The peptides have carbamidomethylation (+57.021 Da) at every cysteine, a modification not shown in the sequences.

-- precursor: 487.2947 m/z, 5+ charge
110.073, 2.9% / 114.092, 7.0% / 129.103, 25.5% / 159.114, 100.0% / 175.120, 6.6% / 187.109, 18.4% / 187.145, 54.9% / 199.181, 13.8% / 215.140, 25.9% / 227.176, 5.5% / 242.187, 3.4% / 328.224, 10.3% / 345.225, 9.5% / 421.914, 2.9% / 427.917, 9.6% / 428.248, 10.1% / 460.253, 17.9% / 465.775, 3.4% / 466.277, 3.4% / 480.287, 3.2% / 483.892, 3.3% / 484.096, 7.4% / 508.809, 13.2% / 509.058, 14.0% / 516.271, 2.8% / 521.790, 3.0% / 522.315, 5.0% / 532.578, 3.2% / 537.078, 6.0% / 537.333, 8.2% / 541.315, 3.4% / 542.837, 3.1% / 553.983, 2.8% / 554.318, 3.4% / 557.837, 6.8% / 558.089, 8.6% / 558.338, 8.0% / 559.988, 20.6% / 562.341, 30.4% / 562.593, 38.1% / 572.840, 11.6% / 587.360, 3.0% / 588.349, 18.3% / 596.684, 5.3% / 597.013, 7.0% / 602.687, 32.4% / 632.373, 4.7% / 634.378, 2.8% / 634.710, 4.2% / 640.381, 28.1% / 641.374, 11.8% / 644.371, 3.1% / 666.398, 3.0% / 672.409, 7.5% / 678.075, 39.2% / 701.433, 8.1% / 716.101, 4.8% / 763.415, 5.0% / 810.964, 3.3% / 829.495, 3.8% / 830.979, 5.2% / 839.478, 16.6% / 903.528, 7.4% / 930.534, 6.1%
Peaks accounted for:
y1 +R	175.120
y3 +AV	345.225
y4 +D	460.253
y5 +K	588.349
y6 +I	701.433
y7 +Q	829.495
y8 +T	930.534
y8++	465.775
y9++ +L	522.315
y10++ +T	572.840
y11++ +H	641.374
y11+++	427.917
y14++ +PNK	810.964
y15++ +G	839.478
y15+++	559.988
y16++ +K	903.528
y16+++	602.687
y17+++ +I	640.381
y18+++ +L	678.075
b2 +SV	187.109
a2	159.114
precursor-NH3^5	483.892
TL-CO internal	187.145
LL-CO internal	199.181
TL internal	215.140
LL internal	227.176
IK internal	242.187
TLL internal	328.224
immonium H	110.073
y11+++ iso1	428.248
y8++ iso1	466.277
precursor-NH3^5 iso1	484.096
Best match: SVTLLIKGPNKHTLTQIKDAVR [99%]
Molecular formula: C108H190N32O31 | Theoretical neutral mass: 2431.4275 Da | Share of listed intensity explained: 68% | Bonds covered: 16 of 21 | Species: Homo sapiens

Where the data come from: Taxon: Homo sapiens. Enzyme: trypsin. These are HCD spectra.